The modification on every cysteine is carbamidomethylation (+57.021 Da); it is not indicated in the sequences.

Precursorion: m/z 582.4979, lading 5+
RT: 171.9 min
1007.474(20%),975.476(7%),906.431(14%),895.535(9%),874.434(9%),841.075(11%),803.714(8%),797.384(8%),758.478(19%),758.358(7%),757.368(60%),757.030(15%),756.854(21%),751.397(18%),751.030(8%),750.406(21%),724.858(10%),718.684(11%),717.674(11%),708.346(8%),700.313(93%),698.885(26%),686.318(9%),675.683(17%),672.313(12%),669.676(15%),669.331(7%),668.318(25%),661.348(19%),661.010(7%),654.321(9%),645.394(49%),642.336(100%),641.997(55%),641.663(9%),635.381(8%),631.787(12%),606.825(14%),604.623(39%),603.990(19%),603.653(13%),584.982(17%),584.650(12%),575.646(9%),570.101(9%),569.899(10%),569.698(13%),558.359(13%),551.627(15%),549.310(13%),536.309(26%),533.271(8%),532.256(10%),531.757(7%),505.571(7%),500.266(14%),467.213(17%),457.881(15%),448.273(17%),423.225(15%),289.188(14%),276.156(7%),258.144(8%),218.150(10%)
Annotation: 218.150: y2 +AK, 289.188: y3 +A, 558.359: y6 +GLV, 645.394: y7 +S, 758.478: y8 +I, 895.535: y9 +H, 448.273: y9(2+), 549.310: y11(2+) +MA, 606.825: y12(2+) +D, 642.336: y13(2+) +A, 698.885: y14(2+) +L, 532.256: b4, 631.787: b10(2+), 700.313: b11(2+) +H, 467.213: b11(3+), 756.854: b12(2+) +L, 906.431: b15(2+) +LAD, 604.623: b15(3+), 1007.474: b17(2+) +MA, 717.674: b18(3+) +H, 841.075: b22(3+), 569.698: parent-CH4SO(5+), 258.144: internal ISG, 569.899: parent-CH4SO(5+) 13C, 570.101: parent-CH4SO(5+) 13C2
Rank 1: M[Oxidation]REVCDEVRAHLLADMAHISGLVAAK, very high, 99%
Modified residues: oxidation on M1
Mass error: +0.5 ppm
Share of listed intensity explained: 50%
Residues whose order the peaks leave open: M1-V4, C5-A10, M16-A17, G21-L22, A25-K26

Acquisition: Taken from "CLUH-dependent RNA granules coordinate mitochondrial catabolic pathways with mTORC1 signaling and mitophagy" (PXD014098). Sample species: Mus musculus. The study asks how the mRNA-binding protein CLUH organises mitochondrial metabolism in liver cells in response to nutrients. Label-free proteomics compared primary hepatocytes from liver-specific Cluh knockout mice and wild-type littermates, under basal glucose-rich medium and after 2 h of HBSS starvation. The sample: material: primary hepatocytes; genotype: liver-specific Cluh knockout. Protease: trypsin. MS/MS on Q Exactive, fragmentation by HCD.